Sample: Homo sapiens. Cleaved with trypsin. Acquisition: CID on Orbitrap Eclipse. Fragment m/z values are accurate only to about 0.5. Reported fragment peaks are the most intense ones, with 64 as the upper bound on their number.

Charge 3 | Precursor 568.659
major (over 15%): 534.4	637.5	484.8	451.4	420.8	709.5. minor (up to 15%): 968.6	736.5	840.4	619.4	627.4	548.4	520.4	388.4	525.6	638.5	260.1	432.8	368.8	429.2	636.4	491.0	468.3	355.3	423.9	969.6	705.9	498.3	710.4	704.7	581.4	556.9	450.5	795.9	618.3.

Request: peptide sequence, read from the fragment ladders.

The neutral mass of the precursor (m/z 568.659, 3+) is 1702.955 Da.

y series, read from the C-terminus, starting from water plus a proton (19.018):
y1 451.4: +432.4 = K(+304.21)
y ion 637.5: +186.1 = a gap that could be W, or A + D, or E + G, or S + V
y ion 736.5: +99.0 = V
Subtracting the last y ion from MH+: 967.5 = residues left unassigned

b-ion ladder, read starting at the N-terminus, from a single proton (1.007):
b1 468.3: +467.3 = Y with the terminal +304.21
b2 581.4: +113.1 = L/I
b3 638.5: +57.1 = G
b4 709.5: +71.0 = A
b5 840.4: +130.9 = M
b6 968.6: +128.2 = Q

From these steps alone: (tmtpro)-YLGAMQV{186.1}K(tmtpro). L = Leu or Ile.

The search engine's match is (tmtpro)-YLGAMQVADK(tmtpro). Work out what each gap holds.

AD weighs 186.064, for the gap of 186.1.
Total: 1702.957 Da calculated, 1702.955 Da from the precursor.

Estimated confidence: 99%
Fragment ions: 637.5 -> y3, 484.8 -> b6(2+), 451.4 -> y1, 420.8 -> b5(2+), 709.5 -> b4, 968.6 -> b6, 736.5 -> y4, 840.4 -> b5, 627.4 -> b9(2+), 548.4 -> y2-H2O, 638.5 -> b3, 432.8 -> y5(2+), 368.8 -> y4(2+), 468.3 -> b1, 969.6 -> b6 iso1, 710.4 -> b4 iso1, 581.4 -> b2